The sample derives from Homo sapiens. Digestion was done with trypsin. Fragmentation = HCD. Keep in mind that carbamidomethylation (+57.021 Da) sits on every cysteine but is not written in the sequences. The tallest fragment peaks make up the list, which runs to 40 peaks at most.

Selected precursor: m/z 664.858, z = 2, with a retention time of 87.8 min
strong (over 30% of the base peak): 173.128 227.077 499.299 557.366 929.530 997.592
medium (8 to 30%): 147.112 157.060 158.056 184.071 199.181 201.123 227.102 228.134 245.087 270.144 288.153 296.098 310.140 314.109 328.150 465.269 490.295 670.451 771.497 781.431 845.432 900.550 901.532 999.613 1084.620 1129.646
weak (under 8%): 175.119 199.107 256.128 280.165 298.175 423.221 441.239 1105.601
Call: (carb)-GGSSPETLPSLLK, almost certain, 99%
Explained intensity: 65%
Bonds covered: 8 of 12
From protein: Microtubule-actin cross-linking factor 1, isoforms 1/2/3/4/5 (MACF1, Q9UPN3)
Taxon: Homo sapiens
Observed mass: 1327.701 Da
Labelled peaks: y9+ at 997.592, y5+ at 557.366, y9++ at 499.299, internal-SL-CO at 173.128, b3-H2O+ at 227.077, y7+ at 771.497, b4-H2O+ at 314.109, internal-SL at 201.123, y8+ at 900.550, y6+ at 670.451, y1+ at 147.112, internal-PET-H2O at 310.140, y10+ at 1084.620, b3+ at 245.087, internal-PET at 328.150, y9-H2O++ at 490.295, internal-PE at 227.102, b2+ at 158.056, internal-LPS at 298.175, internal-PE-CO at 199.107, internal-LPS-H2O at 280.165